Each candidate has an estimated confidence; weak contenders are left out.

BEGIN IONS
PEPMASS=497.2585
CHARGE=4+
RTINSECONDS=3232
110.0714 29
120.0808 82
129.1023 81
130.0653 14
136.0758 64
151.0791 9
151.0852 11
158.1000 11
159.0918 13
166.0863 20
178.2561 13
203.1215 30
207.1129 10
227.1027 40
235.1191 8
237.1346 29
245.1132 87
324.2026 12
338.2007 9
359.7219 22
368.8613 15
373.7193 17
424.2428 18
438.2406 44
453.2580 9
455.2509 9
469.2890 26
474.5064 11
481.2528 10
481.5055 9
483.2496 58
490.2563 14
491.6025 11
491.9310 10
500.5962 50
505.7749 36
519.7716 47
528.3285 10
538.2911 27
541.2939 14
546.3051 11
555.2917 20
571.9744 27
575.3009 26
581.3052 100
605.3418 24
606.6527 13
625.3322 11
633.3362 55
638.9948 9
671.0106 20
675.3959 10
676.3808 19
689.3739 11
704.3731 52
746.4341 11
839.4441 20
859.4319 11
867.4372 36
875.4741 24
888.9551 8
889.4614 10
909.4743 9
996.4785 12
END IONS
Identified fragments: 120.0808 [immonium F]; 136.0758 [immonium Y]; 151.0852 [b3^2]; 227.1027 [y2-18]; 245.1132 [y2]; 338.2007 [b6^2]; 373.7193 [b7^2]; 438.2406 [b8^2]; 500.5962 [b13^3]; 519.7716 [b9^2]; 528.3285 [b5]; 538.2911 [b14^3]; 546.3051 [int. FRLE]; 555.2917 [b10^2]; 581.3052 [b15^3]; 625.3322 [y5-18]; 675.3959 [b6]; 746.4341 [b7]; 859.4319 [y7-18]; 875.4741 [b8]
Candidate peptides:
1. SGRKVFAEYASFRLEPE, confident, 99%
Mods: none; Chemical formula: C90H136N24O27; Calculated mass: 1985.0007 Da; Precursor mass error: +2.1 ppm; Share of listed intensity explained: 43%; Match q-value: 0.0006; Protein match: Angiopoietin-related protein 2 (ANGPTL2, Q9UKU9); Neutral mass: 1985.005 Da

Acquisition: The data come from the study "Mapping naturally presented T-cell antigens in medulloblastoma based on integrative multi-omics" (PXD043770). Sample from Homo sapiens. Recorded for this sample: material: brain tumor tissue; clinical group: medulloblastoma; extract: HLA class II immunoprecipitation (Tü39 and L243). Keep in mind that nobody digested this sample with a protease before measuring it. Recorded with HCD fragmentation (instrument: Orbitrap Fusion Lumos).